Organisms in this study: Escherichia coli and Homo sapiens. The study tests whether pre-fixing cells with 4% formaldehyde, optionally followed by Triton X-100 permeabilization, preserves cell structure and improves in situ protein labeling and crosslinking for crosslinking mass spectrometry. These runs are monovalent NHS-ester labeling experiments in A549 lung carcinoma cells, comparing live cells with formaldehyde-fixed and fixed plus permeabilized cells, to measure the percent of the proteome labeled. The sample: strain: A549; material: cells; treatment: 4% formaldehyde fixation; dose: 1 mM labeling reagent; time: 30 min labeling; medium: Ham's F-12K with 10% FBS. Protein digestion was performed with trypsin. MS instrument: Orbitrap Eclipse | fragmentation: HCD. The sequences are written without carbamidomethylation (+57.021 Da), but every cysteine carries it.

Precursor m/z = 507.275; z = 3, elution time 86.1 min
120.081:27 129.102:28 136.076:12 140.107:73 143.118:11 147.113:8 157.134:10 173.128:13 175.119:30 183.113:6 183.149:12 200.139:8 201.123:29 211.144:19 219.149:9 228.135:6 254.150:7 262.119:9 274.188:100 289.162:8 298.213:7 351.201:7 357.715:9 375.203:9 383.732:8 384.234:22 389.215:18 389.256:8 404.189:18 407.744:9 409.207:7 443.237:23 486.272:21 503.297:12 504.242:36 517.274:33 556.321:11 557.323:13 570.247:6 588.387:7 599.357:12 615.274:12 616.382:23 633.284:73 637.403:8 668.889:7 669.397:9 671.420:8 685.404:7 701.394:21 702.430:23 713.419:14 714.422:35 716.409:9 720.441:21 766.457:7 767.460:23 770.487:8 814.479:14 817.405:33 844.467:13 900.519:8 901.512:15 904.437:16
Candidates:
  KLFNLSK[+56.0262]EDDVR | highly likely
Calculated monoisotopic mass: 1518.8042 Da
Intensity explained: 40%
Bond coverage: 9 of 11
Precursor neutral mass: 1518.803 Da
Peak identities: y2 at 274.188; y5 at 633.284; y4 at 504.242; y6 at 817.405; y1 at 175.119; imm. F at 120.081; b5 at 616.382; b4-NH3 at 486.272; y3 at 389.215; y7 at 904.437; b5-NH3 at 599.357; y5-H2O at 615.274; b4 at 503.297; internal LFN at 375.203; b3 at 389.256; a5 at 588.387; y6++ at 409.207; b6-H2O at 685.404